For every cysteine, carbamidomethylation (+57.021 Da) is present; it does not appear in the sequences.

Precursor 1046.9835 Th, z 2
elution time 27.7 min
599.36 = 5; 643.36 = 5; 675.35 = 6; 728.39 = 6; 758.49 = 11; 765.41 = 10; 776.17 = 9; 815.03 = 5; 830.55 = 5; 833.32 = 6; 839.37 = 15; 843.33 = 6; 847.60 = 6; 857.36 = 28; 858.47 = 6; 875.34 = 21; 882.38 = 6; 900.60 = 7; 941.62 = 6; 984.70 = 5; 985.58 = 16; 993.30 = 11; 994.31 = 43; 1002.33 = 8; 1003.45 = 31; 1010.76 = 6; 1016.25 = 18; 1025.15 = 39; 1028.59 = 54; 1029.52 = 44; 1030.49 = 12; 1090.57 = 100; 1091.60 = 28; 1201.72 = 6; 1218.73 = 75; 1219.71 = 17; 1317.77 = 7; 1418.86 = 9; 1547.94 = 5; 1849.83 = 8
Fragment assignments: 765.41 [y6] | 993.30 [y8] | 1090.57 [y9] | 1218.73 [y10] | 1317.77 [y11] | 1418.86 [y12] | 1547.94 [y13] | 839.37 [y14(2+)] | 675.35 [b6] | 776.17 [b7] | 875.34 [b8] | 1003.45 [b9] | 1849.83 [b16] | 758.49 [b7-H2O] | 857.36 [b8-H2O] | 985.58 [b9-H2O] | 858.47 [b8-H2O+i] | 1091.60 [y9+i] | 1219.71 [y10+i]
Sequence: SAEEEETVQPEVTYEQPK (99%)
PTMs: none; Molecular formula: C89H137N21O37; Theoretical neutral mass: 2091.9484 Da; Intensity explained: 58%; Cleavage: one end was not made by the enzyme; Order taken from the database: S1-E4, E11-V12, T13-Q16, P17-K18

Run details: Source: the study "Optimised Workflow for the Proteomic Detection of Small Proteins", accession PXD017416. Species of origin: Bacillus subtilis subsp. subtilis str. 168. Sample conditions: strain: 168 trp+; material: cells (intracellular proteins); extract: Lys-C digest; method: LTQ Orbitrap Elite, CID. Precursor fragmentation: CID. Fragment masses are of low resolution, good to about 0.5 m/z.